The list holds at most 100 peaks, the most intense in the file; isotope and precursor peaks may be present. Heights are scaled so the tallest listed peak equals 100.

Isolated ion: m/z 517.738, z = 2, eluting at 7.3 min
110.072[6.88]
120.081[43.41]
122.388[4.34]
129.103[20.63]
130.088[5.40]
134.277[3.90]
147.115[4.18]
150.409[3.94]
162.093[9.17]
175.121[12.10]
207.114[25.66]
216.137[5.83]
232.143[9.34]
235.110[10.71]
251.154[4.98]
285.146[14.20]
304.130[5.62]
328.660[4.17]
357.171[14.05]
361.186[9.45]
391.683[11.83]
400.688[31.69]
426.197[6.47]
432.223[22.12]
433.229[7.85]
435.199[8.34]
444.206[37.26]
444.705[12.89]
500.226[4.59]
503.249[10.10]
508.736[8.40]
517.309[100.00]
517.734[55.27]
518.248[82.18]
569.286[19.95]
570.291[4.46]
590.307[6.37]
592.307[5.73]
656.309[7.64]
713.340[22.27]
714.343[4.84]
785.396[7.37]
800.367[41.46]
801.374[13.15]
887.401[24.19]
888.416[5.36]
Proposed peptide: FSSGSHAEGR, 99%
Modifications: none | Elemental formula: C42H63N15O16 | Calculated mass: 1033.4577 Da | Intensity explained: 56% | Bond coverage: 9 of 9
Explained peaks: 175.12 y(1), 232.14 y(2), 361.19 y(3), 432.22 y(4), 569.29 y(5), 285.15 y(5)++, 656.31 y(6), 328.66 y(6)++, 713.34 y(7), 357.17 y(7)++, 800.37 y(8), 400.69 y(8)++, 887.40 y(9), 444.21 y(9)++, 235.11 b(2), 391.68 y(8)-H2O++, 435.20 y(9)-H2O++, 304.13 b(3)-H2O, 207.11 a(2), 508.74 parent-H2O++, 110.07 H immonium, 120.08 F immonium, 433.23 y(4) 13C, 444.71 y(9)++ 13C, 570.29 y(5) 13C, 714.34 y(7) 13C, 801.37 y(8) 13C

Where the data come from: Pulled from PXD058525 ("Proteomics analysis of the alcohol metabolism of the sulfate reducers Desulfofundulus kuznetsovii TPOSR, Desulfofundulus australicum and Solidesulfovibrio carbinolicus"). Experimental condition: material: cells; genotype: wild type; treatment: electron donor: methanol; dose: 20 mM; medium: sulfate basal medium with cobalt and vitamin B12; time: mid-exponential phase. Cleaved with trypsin. MS/MS on Orbitrap Exploris 480, fragmentation by HCD.